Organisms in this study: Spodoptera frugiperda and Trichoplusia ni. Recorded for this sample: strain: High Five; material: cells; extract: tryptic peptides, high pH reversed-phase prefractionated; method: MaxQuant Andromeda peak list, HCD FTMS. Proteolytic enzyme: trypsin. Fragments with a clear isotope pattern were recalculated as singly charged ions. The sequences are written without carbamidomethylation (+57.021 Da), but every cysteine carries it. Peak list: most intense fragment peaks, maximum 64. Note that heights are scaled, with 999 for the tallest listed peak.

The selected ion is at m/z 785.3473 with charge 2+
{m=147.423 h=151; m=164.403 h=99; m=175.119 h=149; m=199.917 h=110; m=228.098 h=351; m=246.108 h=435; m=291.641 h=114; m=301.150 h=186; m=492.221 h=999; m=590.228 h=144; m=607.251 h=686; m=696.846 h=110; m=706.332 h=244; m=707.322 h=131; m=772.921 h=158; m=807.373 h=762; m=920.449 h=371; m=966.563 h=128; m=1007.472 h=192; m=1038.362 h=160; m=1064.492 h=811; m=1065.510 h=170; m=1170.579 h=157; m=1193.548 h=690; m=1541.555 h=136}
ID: TSGMEGSITVN[Deamidated]GMER, almost certain
Formula: C61H104N18O26S2
Error: -0.6 ppm
Backbone bonds with an ion: 10 of 14
Measured neutral mass: 1568.680 Da
Peak identities: y1 at 175.12, y4 at 492.22, y5 at 607.25, y6 at 706.33, y7 at 807.37, y8 at 920.45, y9 at 1007.47, y10 at 1064.49, y11 at 1193.55, b3 at 246.11, y5-NH3 at 590.23, b3-H2O at 228.10